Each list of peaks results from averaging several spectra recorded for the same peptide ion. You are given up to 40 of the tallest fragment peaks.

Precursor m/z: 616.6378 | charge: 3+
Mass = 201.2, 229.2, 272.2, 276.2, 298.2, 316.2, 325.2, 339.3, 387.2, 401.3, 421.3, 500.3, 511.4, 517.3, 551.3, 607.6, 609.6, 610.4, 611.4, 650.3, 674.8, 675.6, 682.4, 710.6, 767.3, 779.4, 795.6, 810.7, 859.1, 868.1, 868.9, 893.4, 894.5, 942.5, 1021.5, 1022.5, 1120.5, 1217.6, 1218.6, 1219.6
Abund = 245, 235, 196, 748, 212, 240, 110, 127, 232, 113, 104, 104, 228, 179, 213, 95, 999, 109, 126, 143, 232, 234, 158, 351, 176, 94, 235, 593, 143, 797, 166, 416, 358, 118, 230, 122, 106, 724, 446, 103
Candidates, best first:
1. IN[+0.9840]SLAMPVKNEVC[+57.0215]DTR (prob. 99%)
Mods: deamidation on N2 and carbamidomethylation on C13
Monoisotopic mass: 1846.8917 Da
Bonds covered: 13 of 15
Protein: Iron-sulfur cluster assembly protein SufD (sufD, P77689)
Species: Escherichia coli
Order taken from the database: C13-D14, T15-R16
Peak annotations: 276.2 (y2), 551.3 (y4), 650.3 (y5), 779.4 (y6), 893.4 (y7), 1021.5 (y8), 511.4 (y8^2), 1120.5 (y9), 1217.6 (y10), 609.6 (y10^2), 674.8 (y11^2), 710.6 (y12^2), 767.3 (y13^2), 810.7 (y14^2), 868.1 (y15^2), 229.2 (b2), 316.2 (b3), 500.3 (b5), 859.1 (y15-H2O^2), 298.2 (b3-H2O), 201.2 (a2), 401.3 (a4), 1022.5 (y8+i), 1218.6 (y10+i)

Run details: The sample was taken from Escherichia coli. How were the ions fragmented? By HCD. Fragments were measured at unit resolution, so match them within 0.5 m/z.